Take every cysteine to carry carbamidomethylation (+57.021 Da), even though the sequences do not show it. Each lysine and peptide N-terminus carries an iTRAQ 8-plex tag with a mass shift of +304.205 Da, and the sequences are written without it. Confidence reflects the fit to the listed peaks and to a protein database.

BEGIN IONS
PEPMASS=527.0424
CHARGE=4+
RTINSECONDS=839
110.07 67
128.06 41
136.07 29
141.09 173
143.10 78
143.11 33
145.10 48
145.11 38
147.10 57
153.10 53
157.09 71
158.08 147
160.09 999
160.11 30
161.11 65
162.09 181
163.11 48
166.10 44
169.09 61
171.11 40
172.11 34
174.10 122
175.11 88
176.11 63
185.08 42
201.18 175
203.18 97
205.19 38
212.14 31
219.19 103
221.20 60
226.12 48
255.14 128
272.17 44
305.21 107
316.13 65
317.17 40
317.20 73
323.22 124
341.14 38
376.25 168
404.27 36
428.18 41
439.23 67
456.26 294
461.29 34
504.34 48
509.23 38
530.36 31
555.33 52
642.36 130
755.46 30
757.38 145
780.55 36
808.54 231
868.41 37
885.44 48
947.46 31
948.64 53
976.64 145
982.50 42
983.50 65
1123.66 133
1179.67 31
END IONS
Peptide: AKPAM[+15.9949]PQDSVPSPR
Match probability: 99%
Other contenders: none
Molecular formula: C77[13C]14H153N25[15N]2O27S | Cleavages seen: 10 of 13 | Source protein: ATP-citrate synthase (Acly, Q3V117) | Protein's organism: Mus musculus | Observed mass: 2104.140 Da | Order taken from the database: P3-A4, P11-S12, P13-R14
Identified fragments: 255.14 is y2-NH3; 272.17 is y2; 316.13 is int. PAM[+15.9949]; 376.25 is b1; 428.18 is int. PQDS; 439.23 is y4-NH3; 456.26 is y4; 555.33 is y5; 642.36 is y6; 757.38 is y7; 780.55 is a2; 808.54 is b2; 868.41 is y8-NH3; 885.44 is y8; 948.64 is a4; 976.64 is b4; 982.50 is y9; 1123.66 is b5

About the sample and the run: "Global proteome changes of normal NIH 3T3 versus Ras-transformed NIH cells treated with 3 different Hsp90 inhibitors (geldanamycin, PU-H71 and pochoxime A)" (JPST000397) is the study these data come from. Origin (species): Mus musculus. Sample conditions: material: cultured fibroblast cells; time: 24 h treatment; medium: DMEM with 10% fetal bovine serum; mixed in run: normal NIH-3T3 and Ras-transformed NIH-3T3 cells treated with vehicle (DMSO), geldanamycin, PU-H71 or pochoxime A. Peptides were produced with trypsin as the protease. The spectra were recorded on TripleTOF 5600.